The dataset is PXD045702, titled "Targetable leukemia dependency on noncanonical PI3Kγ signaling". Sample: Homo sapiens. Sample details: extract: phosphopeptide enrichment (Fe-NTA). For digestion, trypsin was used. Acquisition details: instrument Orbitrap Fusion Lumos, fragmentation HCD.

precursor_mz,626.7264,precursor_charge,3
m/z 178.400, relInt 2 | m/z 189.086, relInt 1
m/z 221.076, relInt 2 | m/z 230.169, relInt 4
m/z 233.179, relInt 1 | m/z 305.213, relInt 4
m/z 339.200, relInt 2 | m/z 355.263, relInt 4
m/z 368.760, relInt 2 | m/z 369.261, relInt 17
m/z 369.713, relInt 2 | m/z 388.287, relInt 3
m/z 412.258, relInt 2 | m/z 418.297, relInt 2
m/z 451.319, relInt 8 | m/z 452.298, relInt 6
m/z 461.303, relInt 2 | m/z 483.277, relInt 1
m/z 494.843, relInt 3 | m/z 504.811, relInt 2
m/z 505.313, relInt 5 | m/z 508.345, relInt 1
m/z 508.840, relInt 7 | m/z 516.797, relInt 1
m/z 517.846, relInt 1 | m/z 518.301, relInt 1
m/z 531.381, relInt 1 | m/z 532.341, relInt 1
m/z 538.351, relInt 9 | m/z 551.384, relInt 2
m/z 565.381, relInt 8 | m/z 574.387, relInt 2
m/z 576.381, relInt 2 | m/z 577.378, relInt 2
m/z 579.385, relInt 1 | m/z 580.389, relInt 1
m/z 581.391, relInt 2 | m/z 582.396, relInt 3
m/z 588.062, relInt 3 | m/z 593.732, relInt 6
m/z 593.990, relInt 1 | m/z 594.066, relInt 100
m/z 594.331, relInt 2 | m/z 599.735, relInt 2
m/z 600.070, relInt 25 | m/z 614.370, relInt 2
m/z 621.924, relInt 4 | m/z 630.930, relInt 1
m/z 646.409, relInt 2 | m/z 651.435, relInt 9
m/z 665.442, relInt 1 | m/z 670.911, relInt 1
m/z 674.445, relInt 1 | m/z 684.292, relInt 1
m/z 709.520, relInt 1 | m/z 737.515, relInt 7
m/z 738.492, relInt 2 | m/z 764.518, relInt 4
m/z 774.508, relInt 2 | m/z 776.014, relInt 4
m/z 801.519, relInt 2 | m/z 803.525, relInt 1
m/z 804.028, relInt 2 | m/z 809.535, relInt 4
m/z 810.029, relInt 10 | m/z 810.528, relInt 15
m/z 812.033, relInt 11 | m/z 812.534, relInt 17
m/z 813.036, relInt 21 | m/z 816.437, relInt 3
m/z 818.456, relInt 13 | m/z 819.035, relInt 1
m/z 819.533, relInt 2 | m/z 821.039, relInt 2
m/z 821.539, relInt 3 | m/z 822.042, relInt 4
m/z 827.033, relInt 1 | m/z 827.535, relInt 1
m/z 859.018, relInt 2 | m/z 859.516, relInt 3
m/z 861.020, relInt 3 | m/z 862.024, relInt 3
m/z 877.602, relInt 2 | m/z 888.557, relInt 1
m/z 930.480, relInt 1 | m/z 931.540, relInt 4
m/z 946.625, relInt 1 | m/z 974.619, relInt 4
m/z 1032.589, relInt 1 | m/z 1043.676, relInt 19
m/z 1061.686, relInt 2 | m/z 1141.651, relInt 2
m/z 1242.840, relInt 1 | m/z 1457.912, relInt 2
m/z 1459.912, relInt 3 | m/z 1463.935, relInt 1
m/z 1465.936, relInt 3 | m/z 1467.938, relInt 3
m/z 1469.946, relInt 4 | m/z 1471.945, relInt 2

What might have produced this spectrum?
{"(+304.21)-K(+304.21)PS(+79.97)IILSK(+304.21)": "near certain"}

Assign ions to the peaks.
305.213: cleaved tag; 369.261: b1(2+); 451.319: y1; 452.298: b3-H3PO4(2+); 508.840: b4-H3PO4(2+); 538.351: y2; 565.381: b5-H3PO4(2+); 594.066: precursor-H3PO4(3+); 614.370: b5(2+); 621.924: b6-H3PO4(2+); 651.435: y3; 665.442: b7-H3PO4(2+); 670.911: b6(2+); 709.520: a1; 737.515: b1; 764.518: y4; 877.602: y5; 946.625: y6-H3PO4; 1043.676: y7-H3PO4; 1141.651: y7; 1242.840: b6-H3PO4

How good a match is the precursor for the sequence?
m/z (calc) = 626.7264; error = +0.1 ppm.

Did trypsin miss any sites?
No missed cleavages.

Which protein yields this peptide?
mRNA-decapping enzyme 1A (DCP1A, Q9NPI6), residues 537 to 544.